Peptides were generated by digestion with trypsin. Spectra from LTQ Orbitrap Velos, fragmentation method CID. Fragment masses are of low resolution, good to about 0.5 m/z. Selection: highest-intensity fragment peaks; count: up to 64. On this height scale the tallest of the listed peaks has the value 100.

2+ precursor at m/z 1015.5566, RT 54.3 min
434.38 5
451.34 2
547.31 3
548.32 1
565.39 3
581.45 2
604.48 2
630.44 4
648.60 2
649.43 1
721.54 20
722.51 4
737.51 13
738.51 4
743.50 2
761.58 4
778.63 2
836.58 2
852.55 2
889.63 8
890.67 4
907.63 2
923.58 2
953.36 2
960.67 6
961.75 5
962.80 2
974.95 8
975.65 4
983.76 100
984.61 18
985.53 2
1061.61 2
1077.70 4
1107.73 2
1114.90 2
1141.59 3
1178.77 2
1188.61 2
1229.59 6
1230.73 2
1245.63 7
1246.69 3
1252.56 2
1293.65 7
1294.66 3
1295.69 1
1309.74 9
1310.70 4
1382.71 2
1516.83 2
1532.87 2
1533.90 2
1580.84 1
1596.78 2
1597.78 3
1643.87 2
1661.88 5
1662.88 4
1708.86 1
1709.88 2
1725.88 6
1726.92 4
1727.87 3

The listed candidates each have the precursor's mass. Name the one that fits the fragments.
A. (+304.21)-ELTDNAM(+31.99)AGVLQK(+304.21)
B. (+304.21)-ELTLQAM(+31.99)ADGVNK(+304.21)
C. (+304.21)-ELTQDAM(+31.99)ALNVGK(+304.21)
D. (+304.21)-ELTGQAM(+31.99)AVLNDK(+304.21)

The answer is (+304.21)-ELTLQAM(+31.99)ADGVNK(+304.21), option B. Matched b and y ions by option: 6 for A, 15 for B, 9 for C and 6 for D.

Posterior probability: 90%
Ion assignments: y4+ at 721.54, b9+ at 1309.74, b6+ at 960.67, b9+ isotope at 1310.70, b3-H2O+ at 630.44, y4+ isotope at 722.51, b4+ at 761.58, y8+ at 1141.59, y2+ at 565.39, y1+ at 451.34, b4-H2O+ at 743.50, y5+ at 836.58